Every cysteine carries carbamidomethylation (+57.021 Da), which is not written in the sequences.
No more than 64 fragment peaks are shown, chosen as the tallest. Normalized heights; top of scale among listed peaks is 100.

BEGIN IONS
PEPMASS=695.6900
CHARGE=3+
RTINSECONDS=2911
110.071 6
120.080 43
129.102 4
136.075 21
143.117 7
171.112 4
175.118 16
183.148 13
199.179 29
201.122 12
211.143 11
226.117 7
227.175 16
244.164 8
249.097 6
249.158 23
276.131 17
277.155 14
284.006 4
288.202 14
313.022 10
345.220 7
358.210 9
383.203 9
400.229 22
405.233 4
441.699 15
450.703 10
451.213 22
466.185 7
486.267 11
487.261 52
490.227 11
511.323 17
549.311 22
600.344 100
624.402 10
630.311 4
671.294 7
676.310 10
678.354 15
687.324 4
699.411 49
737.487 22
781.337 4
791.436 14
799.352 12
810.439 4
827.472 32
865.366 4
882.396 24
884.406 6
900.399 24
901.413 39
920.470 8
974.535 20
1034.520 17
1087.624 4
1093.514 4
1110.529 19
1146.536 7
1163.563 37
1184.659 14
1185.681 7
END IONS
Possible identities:
- TPNTEQQTPLFQVISPQR as its M+1 isotope: 90%
Modifications: none
Elemental formula: C91H146N26O30
Share of listed intensity explained: 53%
Backbone bonds with an ion: 11 of 17
Source protein: mRNA-decapping enzyme 1B (DCP1B, Q8IZD4)
Location: 497-514
Organism: Homo sapiens
Peak identities:
175.12 → y1
400.23 → y3
487.26 → y4
600.34 → y5
699.41 → y6
827.47 → y7
974.54 → y8
1087.62 → y9
1184.66 → y10
671.29 → b6
799.35 → b7
900.40 → b8
1110.53 → b10
383.20 → y3-NH3
810.44 → y7-NH3
405.23 → y7-H2O(2+)
781.34 → b7-H2O
882.40 → b8-H2O
1093.51 → b10-NH3
171.11 → a2
183.15 → PL-CO internal
201.12 → IS internal
211.14 → PL internal
226.12 → PQ internal
276.13 → FQ internal
358.21 → PLF internal
486.27 → PLFQ internal
120.08 → Imm-F

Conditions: Sample from Homo sapiens. Digestion was done with trypsin. Fragmentation method: HCD.